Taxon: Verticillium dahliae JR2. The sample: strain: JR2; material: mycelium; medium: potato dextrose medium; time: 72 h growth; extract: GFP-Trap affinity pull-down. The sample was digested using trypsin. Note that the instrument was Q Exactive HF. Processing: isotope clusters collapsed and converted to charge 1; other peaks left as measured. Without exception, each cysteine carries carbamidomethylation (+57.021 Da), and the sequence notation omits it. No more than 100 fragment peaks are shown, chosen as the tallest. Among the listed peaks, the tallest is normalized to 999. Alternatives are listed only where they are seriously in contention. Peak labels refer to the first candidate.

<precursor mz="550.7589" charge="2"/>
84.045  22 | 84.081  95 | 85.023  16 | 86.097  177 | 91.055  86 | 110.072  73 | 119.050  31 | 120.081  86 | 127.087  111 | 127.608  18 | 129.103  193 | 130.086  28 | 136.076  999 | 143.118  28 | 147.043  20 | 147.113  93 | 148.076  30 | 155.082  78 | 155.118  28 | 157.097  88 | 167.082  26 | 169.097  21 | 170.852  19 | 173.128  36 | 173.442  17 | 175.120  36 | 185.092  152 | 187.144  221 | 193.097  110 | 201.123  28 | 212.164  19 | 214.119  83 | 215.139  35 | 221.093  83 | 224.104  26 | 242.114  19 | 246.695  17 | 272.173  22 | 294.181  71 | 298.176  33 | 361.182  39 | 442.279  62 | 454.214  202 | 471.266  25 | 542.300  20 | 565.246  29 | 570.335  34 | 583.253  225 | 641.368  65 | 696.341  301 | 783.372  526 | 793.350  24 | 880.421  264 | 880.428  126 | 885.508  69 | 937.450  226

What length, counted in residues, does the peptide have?
Peptide length = 9 residues.

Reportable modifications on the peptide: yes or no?
Negative.

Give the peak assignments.
imm. E-H2O (84.05); imm. K-NH3 (84.08); imm. L/I (86.10); imm. F (120.08); int GP-CO (127.09); y1-H2O (129.10); y1-NH3 (130.09); imm. Y (136.08); y1 (147.11); int GP (155.08); int PS-CO (157.10); int PS-H2O (167.08); int SL-CO (173.13); int PS (185.09); a2 (193.10); int SL (201.12); b2 (221.09); int GPS-H2O (224.10); int GPS (242.11); y2 (294.18); int PSL (298.18); y3 (454.21); y4-H2O (565.25); y4 (583.25); y5 (696.34); y6 (783.37); y7 (880.42); y8 (937.45)

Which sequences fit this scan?
  YGPSLECFK [0.99]

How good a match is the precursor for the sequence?
Compared with the calculated m/z (550.7577), the error amounts to +2.2 ppm.